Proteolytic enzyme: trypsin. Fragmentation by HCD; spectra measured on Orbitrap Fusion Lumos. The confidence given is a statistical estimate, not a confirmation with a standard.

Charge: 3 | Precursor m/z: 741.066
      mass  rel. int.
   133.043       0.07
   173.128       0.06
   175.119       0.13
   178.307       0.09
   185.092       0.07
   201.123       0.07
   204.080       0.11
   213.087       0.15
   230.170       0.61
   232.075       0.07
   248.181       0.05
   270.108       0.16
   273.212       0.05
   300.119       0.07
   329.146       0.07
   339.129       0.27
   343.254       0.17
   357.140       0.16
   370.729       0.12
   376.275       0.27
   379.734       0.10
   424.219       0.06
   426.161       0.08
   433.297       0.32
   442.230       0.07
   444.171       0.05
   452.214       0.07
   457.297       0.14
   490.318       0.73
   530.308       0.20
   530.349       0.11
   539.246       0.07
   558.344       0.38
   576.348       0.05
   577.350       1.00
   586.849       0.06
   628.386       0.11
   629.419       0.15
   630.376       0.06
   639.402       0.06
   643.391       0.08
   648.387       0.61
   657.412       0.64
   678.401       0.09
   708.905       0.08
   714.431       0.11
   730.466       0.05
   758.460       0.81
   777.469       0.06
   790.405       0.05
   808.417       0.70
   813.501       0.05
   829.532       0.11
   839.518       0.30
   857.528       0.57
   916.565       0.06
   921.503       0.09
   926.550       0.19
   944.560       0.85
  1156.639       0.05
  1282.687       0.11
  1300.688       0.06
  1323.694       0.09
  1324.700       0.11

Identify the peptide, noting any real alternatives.
[TMT6plex]-LNTVTVSPDGSLC[Carbamidomethyl]ASGGK[TMT6plex] - 99%

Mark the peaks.
ion	m/z
immonium C(cam)	133.04
TV-CO internal	173.13
SP internal	185.09
TV internal	201.12
C[Carbamidomethyl]A-CO internal	204.08
PD internal	213.09
cleaved tag	230.17
C[Carbamidomethyl]A internal	232.08
PDG internal	270.11
SPD internal	300.12
b1	343.25
SPDG internal	357.14
y1	376.28
y2	433.30
b2	457.30
y3	490.32
a3	530.35
b3	558.34
y4	577.35
a4	629.42
y5-H2O	630.38
b4-H2O	639.40
y5	648.39
b4	657.41
a5	730.47
b5	758.46
y6-H2O	790.41
y6	808.42
a6	829.53
b6-H2O	839.52
b6	857.53
a7	916.57
y7	921.50
b7-H2O	926.55
b7	944.56
b9	1156.64
b11-H2O	1282.69
b11	1300.69

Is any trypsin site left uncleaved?
Zero.